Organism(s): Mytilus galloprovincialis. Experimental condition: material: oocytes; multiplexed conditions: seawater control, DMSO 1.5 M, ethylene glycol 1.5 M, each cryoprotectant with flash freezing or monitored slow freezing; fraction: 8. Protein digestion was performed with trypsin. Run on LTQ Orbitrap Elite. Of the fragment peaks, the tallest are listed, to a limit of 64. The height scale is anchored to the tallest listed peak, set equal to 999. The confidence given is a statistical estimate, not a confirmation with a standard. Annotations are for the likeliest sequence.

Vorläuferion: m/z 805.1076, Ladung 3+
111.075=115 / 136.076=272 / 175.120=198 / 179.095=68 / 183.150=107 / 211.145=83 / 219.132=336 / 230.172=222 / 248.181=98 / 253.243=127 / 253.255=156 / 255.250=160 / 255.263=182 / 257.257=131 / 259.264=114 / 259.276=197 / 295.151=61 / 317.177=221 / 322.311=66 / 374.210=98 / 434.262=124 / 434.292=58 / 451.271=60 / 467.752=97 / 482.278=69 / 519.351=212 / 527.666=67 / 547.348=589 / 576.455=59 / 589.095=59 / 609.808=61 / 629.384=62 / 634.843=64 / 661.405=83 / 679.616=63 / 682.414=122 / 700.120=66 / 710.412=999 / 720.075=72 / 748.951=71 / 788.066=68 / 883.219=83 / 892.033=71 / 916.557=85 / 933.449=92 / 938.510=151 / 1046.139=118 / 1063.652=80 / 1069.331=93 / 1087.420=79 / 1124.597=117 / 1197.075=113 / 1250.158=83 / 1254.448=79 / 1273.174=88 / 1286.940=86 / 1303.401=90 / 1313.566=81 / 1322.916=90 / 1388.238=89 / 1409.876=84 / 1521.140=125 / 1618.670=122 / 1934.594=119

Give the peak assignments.
175.120 -> y1; 451.271 -> y3; 661.405 -> y5; 938.510 -> y7; 1124.597 -> y8; 434.262 -> b2; 547.348 -> b3; 710.412 -> b4; 467.752 -> b6++; 519.351 -> a3; 682.414 -> a4; 374.210 -> int. PLY; 136.076 -> imm Y; 230.172 -> intact tag

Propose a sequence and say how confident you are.
[+229.1629]-FGLYHSLLEWYNPLYLR - 0.99

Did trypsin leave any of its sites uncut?
No, none.

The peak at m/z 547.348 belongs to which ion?
For m/z 547.348, the assignment is b3: the first 3 residues (FGL), charge 1+.

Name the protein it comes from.
alpha-L-fucosidase (MGAL_10B077546, A0A8B6C5K4), residues 163 to 179.

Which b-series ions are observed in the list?
b2, b3, b4 and b6.